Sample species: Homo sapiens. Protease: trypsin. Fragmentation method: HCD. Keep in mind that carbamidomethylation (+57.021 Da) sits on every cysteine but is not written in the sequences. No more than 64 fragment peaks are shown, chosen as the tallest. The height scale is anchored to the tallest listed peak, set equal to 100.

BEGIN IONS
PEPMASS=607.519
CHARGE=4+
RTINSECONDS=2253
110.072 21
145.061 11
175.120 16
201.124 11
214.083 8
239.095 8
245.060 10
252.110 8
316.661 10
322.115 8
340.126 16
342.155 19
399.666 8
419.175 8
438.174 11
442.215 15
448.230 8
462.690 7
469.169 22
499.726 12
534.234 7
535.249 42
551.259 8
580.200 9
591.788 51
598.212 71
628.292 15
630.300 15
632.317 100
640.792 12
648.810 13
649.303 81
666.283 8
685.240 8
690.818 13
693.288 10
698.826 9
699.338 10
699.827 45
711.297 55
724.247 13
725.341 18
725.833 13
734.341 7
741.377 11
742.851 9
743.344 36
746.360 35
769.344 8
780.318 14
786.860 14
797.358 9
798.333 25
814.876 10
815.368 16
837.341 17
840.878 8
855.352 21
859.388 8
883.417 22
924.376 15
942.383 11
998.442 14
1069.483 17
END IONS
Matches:
  SDHEELSGSSTN(deam)LADHNPSSWR (0.99)
Explained intensity: 80%
Backbone bonds with an ion: 17 of 21
Source protein: Homeobox protein Meis2 (MEIS2, O14770)
Protein positions: 198-219
Protein's organism: Homo sapiens
Measured neutral mass: 2426.047 Da
Order taken from the database: S1-H3, P18-S19, S20-W21
Explained peaks: immonium H at 110.072; internal-SG at 145.061; y1 at 175.120; internal-LS at 201.124; internal-HN at 252.110; y5++ at 316.661; b3-H2O at 322.115; b3 at 340.126; b7++ at 399.666; b8-H2O++ at 419.175; internal-ADHN at 438.174; y7++ at 442.215; y3 at 448.230; b9-H2O++ at 462.690; b4 at 469.169; y8++ at 499.726; y9++ at 535.249; b5-H2O at 580.200; y10++ at 591.788; b5 at 598.212; y5 at 632.317; y11-NH3++ at 640.792; y11++ at 649.303; y12-H2O++ at 690.818; b6-H2O at 693.288; y12++ at 699.827; b6 at 711.297; y13-H2O++ at 734.341; y13++ at 743.344; y6 at 746.360; b7-H2O at 780.318; y14++ at 786.860; b7 at 798.333; y15++ at 815.368; b8-H2O at 837.341; b8 at 855.352; y7 at 883.417; b9-H2O at 924.376; b9 at 942.383; y8 at 998.442; y9 at 1069.483